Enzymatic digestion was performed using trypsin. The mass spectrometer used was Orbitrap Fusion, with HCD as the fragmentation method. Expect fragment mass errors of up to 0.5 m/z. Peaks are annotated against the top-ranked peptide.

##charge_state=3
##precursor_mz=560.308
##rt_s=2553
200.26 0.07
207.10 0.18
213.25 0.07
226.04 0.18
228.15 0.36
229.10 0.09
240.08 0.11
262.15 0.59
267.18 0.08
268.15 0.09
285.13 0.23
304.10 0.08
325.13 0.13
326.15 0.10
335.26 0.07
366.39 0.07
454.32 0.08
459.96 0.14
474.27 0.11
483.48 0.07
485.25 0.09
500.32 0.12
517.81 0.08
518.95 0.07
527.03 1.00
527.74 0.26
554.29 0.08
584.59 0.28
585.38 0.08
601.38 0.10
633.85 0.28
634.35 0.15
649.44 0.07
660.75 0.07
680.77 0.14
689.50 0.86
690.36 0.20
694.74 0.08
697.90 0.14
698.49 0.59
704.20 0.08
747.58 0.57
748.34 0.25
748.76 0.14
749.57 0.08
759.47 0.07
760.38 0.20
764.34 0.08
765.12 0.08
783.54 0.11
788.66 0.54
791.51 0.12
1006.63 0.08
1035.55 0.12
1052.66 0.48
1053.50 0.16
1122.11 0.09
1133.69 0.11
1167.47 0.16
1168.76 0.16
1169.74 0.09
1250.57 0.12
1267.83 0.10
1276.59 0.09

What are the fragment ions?
| m/z | ion |
|---|---|
| 262.15 | y2+ |
| 267.18 | b3-H2O+ |
| 268.15 | b3-NH3+ |
| 285.13 | b3+ |
| 474.27 | y4+ |
| 517.81 | y9-H2O++ |
| 527.03 | y9++ |
| 584.59 | y10++ |
| 633.85 | y11++ |
| 697.90 | y12++ |
| 747.58 | y13++ |
| 1035.55 | y9-NH3+ |
| 1052.66 | y9+ |
| 1053.50 | y9+ M+1 |
| 1167.47 | y10+ |

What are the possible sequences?
NAVQVDPERPVLVDK
Chance of being right: 99%
Other contenders: none found

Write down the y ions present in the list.
y2, y4, y9, y10, y11, y12 and y13.

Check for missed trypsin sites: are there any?
No missed cleavages.

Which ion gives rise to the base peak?
The m/z 527.03 peak is y9++, meaning the last 9 residues (PERPVLVDK), charge 2+.